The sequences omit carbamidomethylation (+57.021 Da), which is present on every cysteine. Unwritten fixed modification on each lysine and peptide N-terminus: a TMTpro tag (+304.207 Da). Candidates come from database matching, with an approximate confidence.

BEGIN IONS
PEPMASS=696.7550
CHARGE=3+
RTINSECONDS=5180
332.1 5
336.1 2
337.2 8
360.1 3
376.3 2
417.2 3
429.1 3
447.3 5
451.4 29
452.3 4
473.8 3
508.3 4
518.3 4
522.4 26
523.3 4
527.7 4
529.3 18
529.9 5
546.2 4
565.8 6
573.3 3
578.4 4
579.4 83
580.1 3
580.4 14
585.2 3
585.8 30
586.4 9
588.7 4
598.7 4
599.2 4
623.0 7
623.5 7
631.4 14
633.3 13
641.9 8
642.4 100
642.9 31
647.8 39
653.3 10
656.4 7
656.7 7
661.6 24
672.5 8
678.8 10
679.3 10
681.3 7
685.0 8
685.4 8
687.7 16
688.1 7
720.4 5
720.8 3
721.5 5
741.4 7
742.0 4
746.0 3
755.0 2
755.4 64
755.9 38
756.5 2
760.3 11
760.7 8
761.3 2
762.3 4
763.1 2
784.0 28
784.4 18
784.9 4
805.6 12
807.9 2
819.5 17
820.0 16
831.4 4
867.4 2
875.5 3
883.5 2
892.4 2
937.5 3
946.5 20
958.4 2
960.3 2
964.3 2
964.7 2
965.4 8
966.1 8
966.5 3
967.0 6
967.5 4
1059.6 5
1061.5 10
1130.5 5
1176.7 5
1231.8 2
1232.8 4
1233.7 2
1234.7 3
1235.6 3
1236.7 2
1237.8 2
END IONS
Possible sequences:
1. ALMGNHELLLLGAK (prob. 65%)
2. ALMGNHELLLIGAK (prob. 30%)
These differ only by I and L, which have the same mass.
Neutral mass: 2087.243 Da
Assigned peaks, assuming the first:
642.4	b9(2+)
579.4	y3
755.4	b11(2+)
585.8	b8(2+)
451.4	y1
784.0	b12(2+)
522.4	y2
529.3	b7(2+)
819.5	b13(2+)
633.3	b9-H2O(2+)
805.6	y5
452.3	y1 isotope
523.3	y2 isotope
376.3	b1

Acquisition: Taxon: Streptomyces formicae. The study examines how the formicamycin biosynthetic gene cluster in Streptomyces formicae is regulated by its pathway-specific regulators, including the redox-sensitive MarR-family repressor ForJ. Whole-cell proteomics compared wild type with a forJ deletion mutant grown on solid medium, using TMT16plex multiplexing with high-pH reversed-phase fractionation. Conditions of this sample: material: whole-cell biomass; medium: SFM agar; time: 5 days growth. Protease for the digest: trypsin. Instrument: Orbitrap Eclipse (fragmentation by CID). Fragment masses are of low resolution, good to about 0.5 m/z.